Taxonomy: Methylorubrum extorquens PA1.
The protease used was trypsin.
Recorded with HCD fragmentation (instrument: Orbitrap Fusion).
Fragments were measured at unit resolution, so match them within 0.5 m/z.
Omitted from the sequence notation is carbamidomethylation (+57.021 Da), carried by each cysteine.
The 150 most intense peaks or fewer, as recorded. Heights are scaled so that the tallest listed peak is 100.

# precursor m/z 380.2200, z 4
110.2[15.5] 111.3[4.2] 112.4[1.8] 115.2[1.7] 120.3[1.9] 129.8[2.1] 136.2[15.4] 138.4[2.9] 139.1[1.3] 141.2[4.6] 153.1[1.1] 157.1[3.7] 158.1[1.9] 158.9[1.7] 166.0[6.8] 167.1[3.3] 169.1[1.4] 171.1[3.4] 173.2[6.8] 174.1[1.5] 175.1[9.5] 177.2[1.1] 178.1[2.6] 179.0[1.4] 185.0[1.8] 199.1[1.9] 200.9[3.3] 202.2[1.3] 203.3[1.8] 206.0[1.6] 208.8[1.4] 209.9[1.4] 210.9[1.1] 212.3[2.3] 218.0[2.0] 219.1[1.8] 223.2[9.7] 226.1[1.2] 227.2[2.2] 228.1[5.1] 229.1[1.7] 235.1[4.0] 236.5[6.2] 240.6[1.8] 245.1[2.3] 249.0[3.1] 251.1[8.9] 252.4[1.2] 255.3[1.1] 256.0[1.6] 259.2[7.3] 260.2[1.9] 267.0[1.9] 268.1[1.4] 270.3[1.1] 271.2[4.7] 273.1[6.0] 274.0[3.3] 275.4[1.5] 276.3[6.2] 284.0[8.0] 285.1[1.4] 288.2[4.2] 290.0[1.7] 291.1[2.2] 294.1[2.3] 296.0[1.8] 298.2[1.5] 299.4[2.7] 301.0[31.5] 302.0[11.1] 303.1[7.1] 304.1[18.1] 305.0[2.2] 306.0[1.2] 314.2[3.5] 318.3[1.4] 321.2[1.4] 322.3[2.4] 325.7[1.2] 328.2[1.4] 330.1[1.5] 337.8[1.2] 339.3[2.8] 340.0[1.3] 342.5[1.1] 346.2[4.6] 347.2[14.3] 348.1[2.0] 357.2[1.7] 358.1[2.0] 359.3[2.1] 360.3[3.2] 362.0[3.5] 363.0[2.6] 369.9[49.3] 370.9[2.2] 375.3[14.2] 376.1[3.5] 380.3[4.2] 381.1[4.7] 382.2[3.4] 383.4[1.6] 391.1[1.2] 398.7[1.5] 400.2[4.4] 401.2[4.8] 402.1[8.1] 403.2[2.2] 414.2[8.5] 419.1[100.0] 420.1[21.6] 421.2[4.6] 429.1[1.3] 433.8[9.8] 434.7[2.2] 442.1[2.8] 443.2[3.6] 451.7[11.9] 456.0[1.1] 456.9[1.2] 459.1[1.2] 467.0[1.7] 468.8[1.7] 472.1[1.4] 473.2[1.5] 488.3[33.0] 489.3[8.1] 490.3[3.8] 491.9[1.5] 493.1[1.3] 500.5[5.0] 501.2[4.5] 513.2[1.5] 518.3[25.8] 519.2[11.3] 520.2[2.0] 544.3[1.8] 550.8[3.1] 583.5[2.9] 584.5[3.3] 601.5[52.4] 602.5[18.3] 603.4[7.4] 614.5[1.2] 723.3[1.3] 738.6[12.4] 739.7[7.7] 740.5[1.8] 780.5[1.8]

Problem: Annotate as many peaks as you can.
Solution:
175.1	y1 +R
288.2	y2 +L
375.3	y3 +S
488.3	y4 +L
601.5	y5 +L
738.6	y6 +H
369.9	y6 2+
451.7	y7 2+ +Y
304.1	b2 +RF
419.1	b3 +D
518.3	b4 +V
402.1	b3-NH3
110.2	immonium H
136.2	immonium Y
376.1	y3 isotope
403.2	b3-NH3 isotope
420.1	b3 isotope
489.3	y4 isotope
519.2	b4 isotope
602.5	y5 isotope
739.7	y6 isotope

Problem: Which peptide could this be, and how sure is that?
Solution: RFDVVYHLLSLR [very strong, 99%]

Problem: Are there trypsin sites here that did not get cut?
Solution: 1: after R1.

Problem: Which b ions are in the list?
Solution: b2, b3 and b4.